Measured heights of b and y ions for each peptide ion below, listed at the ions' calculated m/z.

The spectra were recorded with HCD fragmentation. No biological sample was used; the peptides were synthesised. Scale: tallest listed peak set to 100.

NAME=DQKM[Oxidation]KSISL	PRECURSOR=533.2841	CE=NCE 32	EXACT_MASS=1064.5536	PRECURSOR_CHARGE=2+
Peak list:
132.102: 26.83 <y1>
219.134: 100.00 <y2>
244.093: 48.78 <b2>
367.679: 14.64 <b6²⁺>
372.188: 9.75 <b3>
411.741: 18.30 <y7²⁺>
419.250: 4.88 <y4>
424.221: 13.42 <b7²⁺>
475.771: 23.17 <y8²⁺>
519.223: 9.75 <b4>
547.345: 13.42 <y5>
647.318: 7.32 <b5>
694.380: 20.73 <y6>
734.350: 12.19 <b6>
822.475: 28.05 <y7>
847.434: 17.08 <b7>
934.466: 7.32 <b8>

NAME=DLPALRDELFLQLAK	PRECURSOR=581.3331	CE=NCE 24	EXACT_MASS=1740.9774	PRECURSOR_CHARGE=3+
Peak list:
229.118: 9.88 <b2>
360.226: 1.23 <y6²⁺>
572.377: 2.47 <y5>
673.396: 4.94 <y11²⁺>
708.914: 8.64 <y12²⁺>
719.445: 3.70 <y6>
757.440: 100.00 <y13²⁺>

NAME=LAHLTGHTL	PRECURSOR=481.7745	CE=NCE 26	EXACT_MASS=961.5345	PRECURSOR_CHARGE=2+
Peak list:
132.102: 20.00 <y1>
185.128: 4.00 <b2>
233.150: 100.00 <y2>
322.187: 30.00 <b3>
365.703: 29.00 <b7²⁺>
370.208: 3.00 <y3>
389.714: 83.01 <y7²⁺>
416.227: 68.99 <b8²⁺>
425.233: 37.01 <y8²⁺>
427.230: 4.00 <y4>
435.271: 6.00 <b4>
528.278: 14.00 <y5>
536.319: 3.00 <b5>
593.341: 2.00 <b6>
641.362: 16.00 <y6>
730.399: 31.01 <b7>
778.421: 6.00 <y7>
831.447: 5.00 <b8>
849.458: 3.00 <y8>

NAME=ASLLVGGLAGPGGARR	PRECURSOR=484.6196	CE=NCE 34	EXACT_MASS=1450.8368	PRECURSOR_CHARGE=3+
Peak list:
159.076: 3.00 <b2>
175.119: 7.00 <y1>
272.160: 10.00 <b3>
307.180: 5.00 <y6²⁺>
335.691: 7.00 <y7²⁺>
371.209: 7.00 <y8²⁺>
385.245: 6.00 <b4>
427.751: 4.00 <y9²⁺>
456.262: 10.00 <y10²⁺>
484.773: 100.00 <y11²⁺>
534.307: 89.99 <y12²⁺>
590.849: 47.00 <y13²⁺>
613.353: 4.00 <y6>
647.391: 13.00 <y14²⁺>
670.374: 5.00 <y7>
690.907: 5.00 <y15²⁺>
741.411: 3.00 <y8>
911.517: 2.00 <y10>
968.538: 2.00 <y11>

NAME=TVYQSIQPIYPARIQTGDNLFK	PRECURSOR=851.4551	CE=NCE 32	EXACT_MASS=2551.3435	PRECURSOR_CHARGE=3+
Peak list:
147.113: 18.01 <y1>
201.123: 48.00 <b2>
261.158: 2.00 <y4²⁺>
294.181: 32.01 <y2>
364.187: 9.00 <b3>
407.265: 5.00 <y3>
492.245: 7.00 <b4>
521.308: 20.00 <y4>
579.277: 6.00 <b5>
680.373: 24.00 <y12²⁺>
692.361: 2.00 <b6>
693.357: 5.00 <y6>
761.904: 21.00 <y13²⁺>
794.404: 8.00 <y7>
818.446: 5.00 <y14²⁺>
866.973: 100.00 <y15²⁺>
931.002: 13.00 <y16²⁺>
987.544: 9.00 <y17²⁺>
1031.060: 23.00 <y18²⁺>
1035.547: 3.00 <y9>
1095.089: 4.00 <y19²⁺>
1176.621: 10.00 <y20²⁺>
1191.648: 3.00 <y10>
1359.738: 28.00 <y12>
1522.801: 14.00 <y13>
1635.885: 4.00 <y14>
1732.938: 23.00 <y15>
1860.997: 2.00 <y16>

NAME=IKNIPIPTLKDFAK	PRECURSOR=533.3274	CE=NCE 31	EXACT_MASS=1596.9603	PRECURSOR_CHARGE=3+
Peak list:
147.113: 12.00 <y1>
183.113: 3.00 <y3²⁺>
218.150: 2.00 <y2>
242.186: 22.00 <b2>
283.687: 11.00 <b5²⁺>
340.229: 2.00 <b6²⁺>
356.229: 18.99 <b3>
361.216: 2.00 <y6²⁺>
365.218: 11.00 <y3>
411.740: 1.00 <y7²⁺>
460.266: 100.00 <y8²⁺>
469.313: 16.00 <b4>
480.245: 7.00 <y4>
516.808: 4.00 <y9²⁺>
565.334: 52.98 <y10²⁺>
566.366: 31.01 <b5>
608.340: 9.00 <y5>
617.382: 2.00 <b11²⁺>
621.876: 12.00 <y11²⁺>
678.898: 18.01 <y12²⁺>
721.424: 10.00 <y6>
742.945: 9.00 <y13²⁺>
822.472: 12.00 <y7>
919.525: 79.98 <y8>
1032.609: 3.00 <y9>
1129.662: 27.00 <y10>

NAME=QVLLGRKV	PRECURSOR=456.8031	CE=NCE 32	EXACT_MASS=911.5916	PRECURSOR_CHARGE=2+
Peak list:
118.086: 3.00 <y1>
228.134: 14.00 <b2>
246.181: 8.00 <y2>
286.698: 8.00 <y5²⁺>
341.218: 3.00 <b3>
343.240: 10.00 <y6²⁺>
392.774: 2.00 <y7²⁺>
398.264: 10.00 <b7²⁺>
402.282: 2.00 <y3>
459.304: 54.00 <y4>
572.388: 58.01 <y5>
685.472: 100.00 <y6>
784.540: 7.00 <y7>

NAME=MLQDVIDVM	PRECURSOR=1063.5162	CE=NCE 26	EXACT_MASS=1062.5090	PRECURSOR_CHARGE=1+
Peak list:
245.132: 6.00 <b2>
249.127: 1.00 <y2>
373.190: 17.00 <b3>
477.238: 2.00 <y4>
488.217: 50.00 <b4>
587.286: 100.00 <b5>
700.370: 37.99 <b6>
815.397: 56.98 <b7>
819.392: 3.00 <y7>
914.465: 38.99 <b8>

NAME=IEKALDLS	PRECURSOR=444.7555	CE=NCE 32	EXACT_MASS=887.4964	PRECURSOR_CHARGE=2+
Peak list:
106.050: 91.02 <y1>
219.134: 21.00 <y2>
243.134: 29.00 <b2>
335.692: 16.00 <b6²⁺>
371.229: 13.00 <b3>
442.266: 41.99 <b4>
555.350: 24.00 <b5>
646.377: 38.99 <y6>
670.377: 100.00 <b6>
775.420: 34.01 <y7>
783.461: 9.00 <b7>